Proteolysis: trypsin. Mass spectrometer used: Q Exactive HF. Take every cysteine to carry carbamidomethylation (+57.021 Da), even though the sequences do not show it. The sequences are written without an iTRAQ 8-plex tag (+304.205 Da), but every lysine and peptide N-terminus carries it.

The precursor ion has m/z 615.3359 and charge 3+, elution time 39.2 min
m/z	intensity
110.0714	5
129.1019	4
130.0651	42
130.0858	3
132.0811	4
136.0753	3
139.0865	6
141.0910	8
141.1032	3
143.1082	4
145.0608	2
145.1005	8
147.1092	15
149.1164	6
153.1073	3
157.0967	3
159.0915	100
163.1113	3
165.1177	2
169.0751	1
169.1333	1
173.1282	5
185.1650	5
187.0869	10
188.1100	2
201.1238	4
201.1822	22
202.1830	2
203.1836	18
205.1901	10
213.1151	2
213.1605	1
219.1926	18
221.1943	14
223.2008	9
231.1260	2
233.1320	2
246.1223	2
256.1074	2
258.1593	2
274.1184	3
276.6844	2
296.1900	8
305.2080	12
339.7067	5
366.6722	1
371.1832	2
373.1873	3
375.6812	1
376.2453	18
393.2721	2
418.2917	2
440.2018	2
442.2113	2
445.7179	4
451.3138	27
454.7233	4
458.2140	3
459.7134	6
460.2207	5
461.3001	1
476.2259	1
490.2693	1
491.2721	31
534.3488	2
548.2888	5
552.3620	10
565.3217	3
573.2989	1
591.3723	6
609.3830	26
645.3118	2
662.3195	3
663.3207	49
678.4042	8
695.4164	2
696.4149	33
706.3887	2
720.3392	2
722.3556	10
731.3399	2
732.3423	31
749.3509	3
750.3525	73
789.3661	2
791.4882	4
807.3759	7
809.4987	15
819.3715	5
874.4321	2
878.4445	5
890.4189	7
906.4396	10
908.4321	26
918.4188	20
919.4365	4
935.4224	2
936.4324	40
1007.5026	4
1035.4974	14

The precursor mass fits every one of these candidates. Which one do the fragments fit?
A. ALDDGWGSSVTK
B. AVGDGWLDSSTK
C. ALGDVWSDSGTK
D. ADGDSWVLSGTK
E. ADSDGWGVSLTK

Answer: D
b and y ions matched in the spectrum: 4 for A, 4 for B, 6 for C, 13 for D and 7 for E.

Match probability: 99%
Identified fragments:
* 145.0608 = int(SG)
* 159.0915 = W immonium
* 173.1282 = int(LS-CO)
* 201.1238 = int(LS)
* 246.1223 = int(SW-CO)
* 256.1074 = int(SW-H2O)
* 274.1184 = int(SW)
* 276.6844 = y2²⁺
* 296.1900 = y3-H2O²⁺
* 305.2080 = cleaved tag
* 339.7067 = y4-H2O²⁺
* 373.1873 = int(SWV)
* 376.2453 = b1
* 451.3138 = y1
* 491.2721 = b2
* 534.3488 = y2-H2O
* 548.2888 = b3
* 552.3620 = y2
* 591.3723 = y3-H2O
* 609.3830 = y3
* 645.3118 = b4-H2O
* 663.3207 = b4
* 678.4042 = y4-H2O
* 696.4149 = y4
* 722.3556 = a5
* 732.3423 = b5-H2O
* 750.3525 = b5
* 791.4882 = y5-H2O
* 809.4987 = y5
* 908.4321 = a6
* 918.4188 = b6-H2O
* 936.4324 = b6
* 1007.5026 = a7
* 1035.4974 = b7